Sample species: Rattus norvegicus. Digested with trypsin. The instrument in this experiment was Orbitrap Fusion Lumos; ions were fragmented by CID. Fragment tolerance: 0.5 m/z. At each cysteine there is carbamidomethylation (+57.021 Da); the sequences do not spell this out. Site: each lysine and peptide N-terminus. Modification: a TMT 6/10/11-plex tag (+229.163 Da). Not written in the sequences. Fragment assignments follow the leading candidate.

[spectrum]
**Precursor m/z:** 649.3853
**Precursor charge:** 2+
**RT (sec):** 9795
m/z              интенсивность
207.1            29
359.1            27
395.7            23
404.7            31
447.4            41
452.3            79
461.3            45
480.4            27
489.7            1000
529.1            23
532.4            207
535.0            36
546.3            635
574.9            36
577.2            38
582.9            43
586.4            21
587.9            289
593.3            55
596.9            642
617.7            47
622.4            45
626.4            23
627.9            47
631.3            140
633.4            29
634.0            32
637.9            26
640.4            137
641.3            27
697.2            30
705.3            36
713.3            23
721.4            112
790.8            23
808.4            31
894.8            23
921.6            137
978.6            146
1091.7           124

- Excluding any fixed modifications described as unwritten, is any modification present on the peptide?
  The answer is no.

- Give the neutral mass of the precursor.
  1296.756 Da, the result of (m/z minus 1.00728) times 2.

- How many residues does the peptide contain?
  Length: 10 residues.

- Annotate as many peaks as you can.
  207.1 = y2; 577.2 = y6; 705.3 = y7; 593.3 = b3; 721.4 = b4; 808.4 = b5; 921.6 = b6; 978.6 = b7; 489.7 = b7++; 1091.7 = b8; 546.3 = b8++; 596.9 = b9++; 359.1 = y4-H2O; 587.9 = b9-H2O++; 452.3 = a2; 640.4 = precursor-H2O++

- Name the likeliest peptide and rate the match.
  HLLQSLGITS
ID confidence: 99%

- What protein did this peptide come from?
  Ectonucleoside triphosphate diphosphohydrolase 5 (Entpd5, Q6P6S9), residues 418 to 427.

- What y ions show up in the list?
  y2, y6 and y7.